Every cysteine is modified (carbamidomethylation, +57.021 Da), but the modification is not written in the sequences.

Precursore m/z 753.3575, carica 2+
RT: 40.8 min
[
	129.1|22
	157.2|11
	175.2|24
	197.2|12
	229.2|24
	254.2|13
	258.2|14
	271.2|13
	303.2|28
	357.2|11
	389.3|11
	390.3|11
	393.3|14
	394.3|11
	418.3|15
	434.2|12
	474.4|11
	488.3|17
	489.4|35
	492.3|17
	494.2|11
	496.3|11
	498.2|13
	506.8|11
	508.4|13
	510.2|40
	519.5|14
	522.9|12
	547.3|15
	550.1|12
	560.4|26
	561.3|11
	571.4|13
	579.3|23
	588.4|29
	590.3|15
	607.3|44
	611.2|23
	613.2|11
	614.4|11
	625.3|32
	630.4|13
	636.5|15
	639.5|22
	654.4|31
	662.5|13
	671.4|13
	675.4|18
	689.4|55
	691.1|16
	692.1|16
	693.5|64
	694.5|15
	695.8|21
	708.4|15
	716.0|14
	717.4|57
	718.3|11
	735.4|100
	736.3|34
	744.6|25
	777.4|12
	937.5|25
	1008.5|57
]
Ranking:
1) GVNNIACTEEN(+0.98)KR: confident
Mods: deamidation on N11
Elemental formula: C59H100N20O24S
Theoretical neutral mass: 1504.6940 Da
Error: +4.3 ppm
Explained intensity: 23%
Source protein: DNA-directed RNA polymerase (SPN3US_0034, G5DEC7)
Location: 322-334
Species: Salmonella phage
Precursor neutral mass: 1504.700 Da
Stretches of unproven order: G1-V2, N4-I5, T8-E9
Annotated peaks: 175.2 y1 +R, 303.2 y2 +K, 418.3 y3 +N(+0.98), 547.3 y4 +E, 777.4 y6 +TE, 389.3 y6 2+, 937.5 y7 +C, 1008.5 y8 +A, 675.4 y11 2+ +NNI, 157.2 b2 +GV, 271.2 b3 +N, 498.2 b5 +NI, 254.2 b3-NH3, 129.1 a2, 357.2 a4, 744.6 p-H2O 2+

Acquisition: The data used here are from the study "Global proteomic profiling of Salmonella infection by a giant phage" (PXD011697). The sample under study is from Salmonella phage SPN3US. The sample: material: cells; medium: M9CA medium with glucose. For digestion, trypsin was used. Which instrument? Orbitrap Fusion Lumos. Fragment masses are of low resolution, good to about 0.5 m/z.